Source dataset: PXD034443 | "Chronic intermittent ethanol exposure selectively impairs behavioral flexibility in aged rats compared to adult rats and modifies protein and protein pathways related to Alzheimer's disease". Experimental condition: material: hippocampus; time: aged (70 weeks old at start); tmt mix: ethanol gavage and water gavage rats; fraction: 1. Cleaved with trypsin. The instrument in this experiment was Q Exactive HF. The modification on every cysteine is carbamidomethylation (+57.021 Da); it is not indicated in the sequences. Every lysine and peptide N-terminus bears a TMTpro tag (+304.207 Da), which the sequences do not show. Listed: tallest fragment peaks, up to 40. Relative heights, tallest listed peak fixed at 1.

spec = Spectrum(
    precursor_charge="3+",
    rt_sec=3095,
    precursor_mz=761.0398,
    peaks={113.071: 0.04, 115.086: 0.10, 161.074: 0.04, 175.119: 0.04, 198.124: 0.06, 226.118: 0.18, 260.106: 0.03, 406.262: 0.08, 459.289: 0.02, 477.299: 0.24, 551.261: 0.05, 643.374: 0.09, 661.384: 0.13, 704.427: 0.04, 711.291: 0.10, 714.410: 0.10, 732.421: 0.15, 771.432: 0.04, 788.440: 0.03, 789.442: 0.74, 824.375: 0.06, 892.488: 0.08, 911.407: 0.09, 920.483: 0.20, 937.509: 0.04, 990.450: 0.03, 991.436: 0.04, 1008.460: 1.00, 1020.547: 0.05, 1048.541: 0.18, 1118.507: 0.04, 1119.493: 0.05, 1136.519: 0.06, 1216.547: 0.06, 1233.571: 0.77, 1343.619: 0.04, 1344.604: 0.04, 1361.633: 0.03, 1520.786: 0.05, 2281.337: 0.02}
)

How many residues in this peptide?
A total of 19 residues.

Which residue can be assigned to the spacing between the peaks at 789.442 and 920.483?
The peaks are 131.041 apart, matching methionine (M) with residue mass 131.040.

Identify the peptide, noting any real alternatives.
1) TAPSAGMQPQPSLCSSAMR (prob. 99%)

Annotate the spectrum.
175.119 (y1) | 198.124 (internal QP-CO) | 226.118 (internal QP) | 260.106 (internal MQ) | 406.262 (b1) | 459.289 (b2-H2O) | 477.299 (b2) | 551.261 (y5) | 643.374 (b4-H2O) | 661.384 (b4) | 704.427 (a5) | 711.291 (y6) | 714.410 (b5-H2O) | 732.421 (b5) | 771.432 (b6-H2O) | 789.442 (b6) | 824.375 (y7) | 892.488 (a7) | 911.407 (y8) | 920.483 (b7) | 990.450 (y9-H2O) | 991.436 (y9-NH3) | 1008.460 (y9) | 1020.547 (a8) | 1048.541 (b8) | 1118.507 (y10-H2O) | 1119.493 (y10-NH3) | 1136.519 (y10) | 1216.547 (y11-NH3) | 1233.571 (y11) | 1343.619 (y12-H2O) | 1344.604 (y12-NH3) | 1361.633 (y12)

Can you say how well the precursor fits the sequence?
Theoretical m/z 761.0401; mass error -0.4 ppm.

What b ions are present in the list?
b1, b2, b4, b5, b6, b7 and b8.

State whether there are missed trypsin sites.
None present.